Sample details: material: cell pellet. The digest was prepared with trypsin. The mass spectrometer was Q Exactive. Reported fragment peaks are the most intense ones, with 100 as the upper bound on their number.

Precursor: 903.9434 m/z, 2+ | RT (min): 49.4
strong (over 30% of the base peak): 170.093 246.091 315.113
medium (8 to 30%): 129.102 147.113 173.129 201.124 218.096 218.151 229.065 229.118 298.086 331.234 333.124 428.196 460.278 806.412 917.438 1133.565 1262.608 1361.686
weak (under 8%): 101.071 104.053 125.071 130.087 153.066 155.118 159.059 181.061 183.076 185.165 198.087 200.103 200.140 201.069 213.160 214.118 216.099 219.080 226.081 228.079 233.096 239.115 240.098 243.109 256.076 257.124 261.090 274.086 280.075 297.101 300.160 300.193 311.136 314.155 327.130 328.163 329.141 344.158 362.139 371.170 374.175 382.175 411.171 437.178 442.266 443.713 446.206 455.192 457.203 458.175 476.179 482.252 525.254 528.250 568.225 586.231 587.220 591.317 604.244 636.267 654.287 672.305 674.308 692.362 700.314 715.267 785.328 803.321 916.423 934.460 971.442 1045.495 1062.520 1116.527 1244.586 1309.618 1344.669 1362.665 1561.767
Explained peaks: immonium Q (101.07), immonium M (104.05), y1-H2O (129.10), y1-NH3 (130.09), y1 (147.11), internal IV-CO (185.17), internal NT-H2O (198.09), internal AQ (200.10), y2-H2O (200.14), internal MS-H2O (201.07), y2-NH3 (201.12), internal IV (213.16), internal NT (216.10), a2 (218.10), y2 (218.15), internal MS (219.08), b2-H2O (228.08), b2-NH3 (229.07), internal VE (229.12), internal TM (233.10), internal QN (243.11), b2 (246.09), internal QQ (257.12), internal ME (261.09), internal SIV (300.19), b3-H2O (315.11), internal AQQ (328.16), y3 (331.23), b3 (333.12), internal QNT (344.16), internal TME (362.14), internal QQN (371.17), internal MEL (374.18), b4-H2O (428.20), y4-H2O (442.27), b4 (446.21), internal EAQQ (457.20), y4 (460.28), internal NTME (476.18), b5-NH3 (528.25), y5 (591.32), b6 (674.31), y6 (692.36), y7 (806.41), y8-NH3 (917.44), y8 (934.46), y9-NH3 (1045.50), y9 (1062.52), y10-NH3 (1116.53), y10 (1133.57), y11-H2O (1244.59), y11 (1262.61), y12-NH3 (1344.67), y12 (1361.69), y14 (1561.77)
Candidates, best first:
- NMSIVEAQQNTMELAK (confidence 0.99)
Modifications: none
Formula: C74H127N21O27S2
Monoisotopic mass: 1805.8652 Da
Share of listed intensity explained: 76%
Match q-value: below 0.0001
Source protein: Methyl-accepting chemotaxis protein (HMPREF9195_00082, A0AA87NUZ2)
Protein positions: 210-225
Measured neutral mass: 1805.872 Da
Residues the ladder does not order: N1-M2